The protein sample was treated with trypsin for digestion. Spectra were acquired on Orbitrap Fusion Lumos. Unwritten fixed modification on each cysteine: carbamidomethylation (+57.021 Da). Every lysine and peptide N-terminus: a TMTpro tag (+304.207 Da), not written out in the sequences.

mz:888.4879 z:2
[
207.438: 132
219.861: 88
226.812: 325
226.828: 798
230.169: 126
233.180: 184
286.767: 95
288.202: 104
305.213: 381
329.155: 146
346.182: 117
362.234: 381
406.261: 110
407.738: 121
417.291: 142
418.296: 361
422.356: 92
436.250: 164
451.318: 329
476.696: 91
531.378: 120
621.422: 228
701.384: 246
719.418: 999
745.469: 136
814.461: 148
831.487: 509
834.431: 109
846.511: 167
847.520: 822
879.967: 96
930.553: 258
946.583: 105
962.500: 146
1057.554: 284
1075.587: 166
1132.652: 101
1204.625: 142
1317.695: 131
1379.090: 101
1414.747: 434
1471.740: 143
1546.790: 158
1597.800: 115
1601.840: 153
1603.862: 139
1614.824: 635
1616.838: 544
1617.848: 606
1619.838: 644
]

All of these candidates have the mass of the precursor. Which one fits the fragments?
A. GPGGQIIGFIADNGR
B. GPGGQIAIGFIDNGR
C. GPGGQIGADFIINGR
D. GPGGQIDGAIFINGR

Option C: GPGGQIGADFIINGR. Looking at matched b and y ions, we get 9 for A, 9 for B, 13 for C and 11 for D.

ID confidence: 0.99
Ions assigned: 346.182: y3 +NGR | 719.418: y6 +FII | 834.431: y7 +D | 962.500: y9 +GA | 1075.587: y10 +I | 1414.747: y14 | 362.234: b1 +G | 701.384: b5 | 814.461: b6 +I | 1057.554: b9 +GAD | 1204.625: b10 +F | 1317.695: b11 +I | 1601.840: b14 +ING | 329.155: y3-NH3 | 879.967: parent-NH3++ | 305.213: tag ion